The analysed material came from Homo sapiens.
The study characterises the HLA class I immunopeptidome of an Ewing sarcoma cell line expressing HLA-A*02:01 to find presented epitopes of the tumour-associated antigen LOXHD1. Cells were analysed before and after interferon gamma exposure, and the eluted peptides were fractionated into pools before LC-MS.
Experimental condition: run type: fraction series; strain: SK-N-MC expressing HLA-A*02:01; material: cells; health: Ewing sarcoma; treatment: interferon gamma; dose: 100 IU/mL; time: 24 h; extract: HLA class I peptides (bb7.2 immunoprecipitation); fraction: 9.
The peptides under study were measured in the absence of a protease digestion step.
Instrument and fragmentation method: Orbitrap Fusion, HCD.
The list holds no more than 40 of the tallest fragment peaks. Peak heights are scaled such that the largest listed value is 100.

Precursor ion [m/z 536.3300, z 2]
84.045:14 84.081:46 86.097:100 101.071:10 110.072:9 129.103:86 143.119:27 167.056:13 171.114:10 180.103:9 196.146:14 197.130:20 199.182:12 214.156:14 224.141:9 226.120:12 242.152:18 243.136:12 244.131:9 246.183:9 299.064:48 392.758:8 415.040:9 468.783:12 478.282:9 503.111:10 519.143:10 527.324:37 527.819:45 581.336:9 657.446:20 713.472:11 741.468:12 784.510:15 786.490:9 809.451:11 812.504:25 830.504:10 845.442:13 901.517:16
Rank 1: RLKETLAQL
Estimated confidence: 0.80
Measured neutral mass: 1070.645 Da
Annotation:
Imm-E-H2O	84.045
Imm-K-NH3	84.081
Imm-L/I	86.097
Imm-Q	101.071
y2-H2O	242.152
y2-NH3	243.136
b4	527.324
prec-NH3++	527.819
a6	713.472
b6	741.468
a7	784.510
b7	812.504